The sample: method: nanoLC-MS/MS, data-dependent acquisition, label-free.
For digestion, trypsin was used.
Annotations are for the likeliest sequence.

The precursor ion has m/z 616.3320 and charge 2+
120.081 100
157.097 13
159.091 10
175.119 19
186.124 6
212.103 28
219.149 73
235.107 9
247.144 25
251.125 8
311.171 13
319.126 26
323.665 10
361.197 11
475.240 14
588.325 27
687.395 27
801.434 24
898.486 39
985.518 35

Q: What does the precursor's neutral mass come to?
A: In daltons, 1230.649, from (m/z − 1.00728) × 2.

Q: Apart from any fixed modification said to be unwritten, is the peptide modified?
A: None.

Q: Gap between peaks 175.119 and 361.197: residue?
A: The interval measures 186.078 and matches tryptophan (W), residue mass 186.079.

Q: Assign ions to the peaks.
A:
175.119: y1 +R
361.197: y2 +W
475.240: y3 +N
588.325: y4 +L
687.395: y5 +V
801.434: y6 +N
898.486: y7 +P
985.518: y8 +S
247.144: b2 +VF
219.149: a2
212.103: int(PN)
235.107: int(FS)
311.171: int(PNV)
120.081: imm F
159.091: imm W

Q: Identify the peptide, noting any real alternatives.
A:
- VFSPNVLNWR (99%)

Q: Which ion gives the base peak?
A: At m/z 120.081: imm F, corresponding to the immonium ion of phenylalanine.

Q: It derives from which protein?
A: C-reactive protein (Crp, P48199), residues 196 to 205.

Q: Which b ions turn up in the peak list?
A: b2.